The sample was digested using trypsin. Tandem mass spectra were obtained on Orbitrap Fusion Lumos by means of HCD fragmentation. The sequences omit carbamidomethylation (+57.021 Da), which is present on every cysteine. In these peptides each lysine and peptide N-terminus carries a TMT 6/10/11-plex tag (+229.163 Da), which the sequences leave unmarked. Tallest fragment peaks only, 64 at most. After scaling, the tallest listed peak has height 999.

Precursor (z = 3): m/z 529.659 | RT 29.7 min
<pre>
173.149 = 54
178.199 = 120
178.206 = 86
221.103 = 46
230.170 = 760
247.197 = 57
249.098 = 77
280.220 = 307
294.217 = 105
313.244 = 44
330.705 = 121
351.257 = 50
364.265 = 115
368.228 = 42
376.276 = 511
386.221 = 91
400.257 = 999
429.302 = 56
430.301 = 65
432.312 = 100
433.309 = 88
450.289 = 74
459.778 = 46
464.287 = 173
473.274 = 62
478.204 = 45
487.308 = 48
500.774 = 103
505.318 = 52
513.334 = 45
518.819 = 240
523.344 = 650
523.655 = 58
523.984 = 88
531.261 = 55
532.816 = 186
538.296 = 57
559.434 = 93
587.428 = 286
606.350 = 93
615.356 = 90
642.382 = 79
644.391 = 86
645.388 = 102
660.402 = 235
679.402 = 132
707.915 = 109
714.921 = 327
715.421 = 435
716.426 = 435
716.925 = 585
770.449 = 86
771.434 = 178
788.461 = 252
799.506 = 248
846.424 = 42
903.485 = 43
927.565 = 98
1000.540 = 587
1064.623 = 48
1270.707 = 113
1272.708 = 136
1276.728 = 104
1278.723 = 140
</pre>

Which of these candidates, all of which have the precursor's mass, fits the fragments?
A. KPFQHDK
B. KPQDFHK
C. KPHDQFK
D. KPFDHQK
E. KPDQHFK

E = KPDQHFK. Matched fragment ions of the b and y series: 7 for A, 12 for B, 10 for C, 7 for D and 17 for E.

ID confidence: near certain, 99%
Peak labels:
230.17  whole tag
294.22  b1^2+
330.71  y3^2+
376.28  y1
386.22  y4-17^2+
400.26  b3^2+
464.29  b4^2+
478.20  int(PDQH)
500.77  y6^2+
523.34  y2
523.66  p-18^3+
523.98  p-17^3+
532.82  b5^2+
559.43  a1
587.43  b1
606.35  b6^2+
660.40  y3
770.45  y4-18
771.43  y4-17
788.46  y4
799.51  b3
903.49  y5
927.57  b4
1000.54  y6
1064.62  b5